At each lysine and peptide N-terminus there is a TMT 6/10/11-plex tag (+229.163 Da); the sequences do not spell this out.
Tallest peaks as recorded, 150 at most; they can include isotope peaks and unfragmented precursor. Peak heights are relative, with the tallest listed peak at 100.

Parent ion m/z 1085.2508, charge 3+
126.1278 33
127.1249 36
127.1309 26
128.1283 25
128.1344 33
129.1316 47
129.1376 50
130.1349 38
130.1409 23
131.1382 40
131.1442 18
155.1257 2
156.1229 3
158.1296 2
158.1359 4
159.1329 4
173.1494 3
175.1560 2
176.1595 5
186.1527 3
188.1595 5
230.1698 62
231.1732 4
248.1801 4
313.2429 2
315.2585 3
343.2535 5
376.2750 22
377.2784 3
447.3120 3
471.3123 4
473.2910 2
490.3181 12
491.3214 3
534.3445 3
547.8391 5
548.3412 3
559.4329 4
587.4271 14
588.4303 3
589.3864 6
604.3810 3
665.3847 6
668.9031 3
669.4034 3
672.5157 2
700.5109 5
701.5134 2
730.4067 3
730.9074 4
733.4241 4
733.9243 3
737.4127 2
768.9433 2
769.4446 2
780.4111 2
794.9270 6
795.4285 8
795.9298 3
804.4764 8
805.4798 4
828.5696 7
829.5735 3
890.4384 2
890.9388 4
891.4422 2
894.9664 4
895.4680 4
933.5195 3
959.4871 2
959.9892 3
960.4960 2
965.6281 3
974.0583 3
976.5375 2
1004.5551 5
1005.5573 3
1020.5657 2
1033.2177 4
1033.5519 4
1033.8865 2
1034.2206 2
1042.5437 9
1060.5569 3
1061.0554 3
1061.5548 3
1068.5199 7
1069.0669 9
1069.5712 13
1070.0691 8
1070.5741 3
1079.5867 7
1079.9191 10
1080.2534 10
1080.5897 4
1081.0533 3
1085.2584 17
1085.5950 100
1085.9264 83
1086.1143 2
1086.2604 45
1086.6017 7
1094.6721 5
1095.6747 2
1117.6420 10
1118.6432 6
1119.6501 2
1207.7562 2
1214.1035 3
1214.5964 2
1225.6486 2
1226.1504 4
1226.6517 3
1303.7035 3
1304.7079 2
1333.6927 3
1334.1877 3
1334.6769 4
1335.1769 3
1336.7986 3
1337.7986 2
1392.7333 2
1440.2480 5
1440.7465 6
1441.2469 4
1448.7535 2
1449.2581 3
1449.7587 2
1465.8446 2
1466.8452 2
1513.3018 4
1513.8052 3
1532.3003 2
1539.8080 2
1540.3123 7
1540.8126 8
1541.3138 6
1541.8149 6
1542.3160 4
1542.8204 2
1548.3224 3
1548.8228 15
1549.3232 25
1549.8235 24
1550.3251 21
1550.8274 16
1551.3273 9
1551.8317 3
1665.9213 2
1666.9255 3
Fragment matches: 376.2750 is y1, 490.3181 is y2, 589.3864 is y3, 804.4764 is y5, 933.5195 is y6, 1004.5551 is y7, 1117.6420 is y8, 1303.7035 is y10, 730.4067 is y11^2, 794.9270 is y12^2, 894.9664 is y14^2, 959.4871 is y15^2, 587.4271 is b1, 700.5109 is b2, 828.5696 is b3, 965.6281 is b4, 1094.6721 is b5, 547.8391 is b5^2, 1207.7562 is b6, 604.3810 is b6^2, 1336.7986 is b7, 668.9031 is b7^2, 1465.8446 is b8, 733.4241 is b8^2, 768.9433 is b9^2, 1665.9213 is b10, 1069.0669 is b14^2, 1225.6486 is b17^2, 473.2910 is y2-17, 1060.5569 is b14-17^2, 559.4329 is a1, 672.5157 is a2, 1079.5867 is parent-17^3, 1085.2584 is parent^3, 230.1698 is cleaved tag, 126.1278 is tag reporter, 127.1249 is tag reporter, 127.1309 is tag reporter, 128.1283 is tag reporter, 128.1344 is tag reporter, 129.1316 is tag reporter, 129.1376 is tag reporter, 130.1349 is tag reporter, 130.1409 is tag reporter, 131.1382 is tag reporter, 131.1442 is tag reporter, 231.1732 is cleaved tag+i, 377.2784 is y1+i, 491.3214 is y2+i, 548.3412 is b5^2+i, 588.4303 is b1+i, 669.4034 is b7^2+i, 701.5134 is b2+i, 730.9074 is y11^2+i, 733.9243 is b8^2+i, 769.4446 is b9^2+i, 795.4285 is y12^2+i, 795.9298 is y12^2+2i, 805.4798 is y5+i, 829.5735 is b3+i, 895.4680 is y14^2+i, 959.9892 is y15^2+i, 960.4960 is y15^2+2i, 1005.5573 is y7+i, 1061.0554 is b14-17^2+i, 1061.5548 is b14-17^2+2i, 1069.5712 is b14^2+i, 1070.0691 is b14^2+2i, 1070.5741 is b14^2+3i, 1079.9191 is parent-17^3+i, 1080.2534 is parent-17^3+2i, 1080.5897 is parent-17^3+3i, 1095.6747 is b5+i, 1118.6432 is y8+i, 1119.6501 is y8+2i, 1226.1504 is b17^2+i, 1226.6517 is b17^2+2i, 1304.7079 is y10+i, 1337.7986 is b7+i, 1466.8452 is b8+i, 1666.9255 is b10+i
Peptide call: KLQHELEEAEERADIAESQVNK
Confidence in the match: possible, 50%
Runners-up: KIQHELEEAEERADIAESQVNK (possible, 50%)
Neutral mass: 3252.731 Da

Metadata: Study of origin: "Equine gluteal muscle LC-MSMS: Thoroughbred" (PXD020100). This sample is of Equus caballus origin. The sample: strain: Thoroughbred; material: gluteus medius muscle; mixed groups: 5 RER-susceptible and 5 control horses in one TMT11 multiplex. Enzyme used for proteolysis: trypsin. Instrument of acquisition: Q Exactive HF.